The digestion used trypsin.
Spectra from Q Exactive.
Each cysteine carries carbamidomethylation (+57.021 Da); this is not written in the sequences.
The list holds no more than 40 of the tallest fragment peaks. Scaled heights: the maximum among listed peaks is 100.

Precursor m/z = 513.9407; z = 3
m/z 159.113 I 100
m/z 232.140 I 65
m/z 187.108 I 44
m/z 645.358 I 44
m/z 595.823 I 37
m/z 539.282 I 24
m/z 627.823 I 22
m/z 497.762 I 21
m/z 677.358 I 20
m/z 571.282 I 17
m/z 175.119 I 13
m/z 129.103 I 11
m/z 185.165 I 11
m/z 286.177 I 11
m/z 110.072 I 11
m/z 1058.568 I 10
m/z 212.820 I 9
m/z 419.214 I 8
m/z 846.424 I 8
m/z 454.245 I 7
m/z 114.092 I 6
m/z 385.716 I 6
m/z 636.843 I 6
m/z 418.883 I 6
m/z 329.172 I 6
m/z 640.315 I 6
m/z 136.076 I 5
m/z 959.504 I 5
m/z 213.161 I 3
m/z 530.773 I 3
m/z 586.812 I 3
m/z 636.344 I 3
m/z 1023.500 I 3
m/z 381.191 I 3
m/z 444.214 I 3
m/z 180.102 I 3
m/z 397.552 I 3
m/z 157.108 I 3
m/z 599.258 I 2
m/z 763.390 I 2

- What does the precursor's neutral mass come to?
  With 1.00728 as the proton mass, (m/z − 1.00728) × 3 = 1538.800 Da.

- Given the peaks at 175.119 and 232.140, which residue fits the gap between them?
  Observed difference: 57.021. Matching residue: glycine (G). Residue mass: 57.021.

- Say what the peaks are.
  110.072 (imm. H) | 157.108 (y1-18) | 159.113 (a2) | 175.119 (y1) | 185.165 (internal VL-28) | 187.108 (b2) | 213.161 (internal VL) | 232.140 (y2) | 286.177 (b3) | 329.172 (y6^2) | 385.716 (y7^2) | 418.883 (y11^3) | 419.214 (y11^3 iso1) | 444.214 (y4) | 454.245 (y8^2) | 497.762 (y9^2) | 539.282 (y10-64^2) | 571.282 (y10^2) | 595.823 (y11-64^2) | 627.823 (y11^2) | 640.315 (y6-17) | 645.358 (y12-64^2) | 677.358 (y12^2)

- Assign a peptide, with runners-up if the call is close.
  * SVVLM[Oxidation]SHLGRPDGR, 99%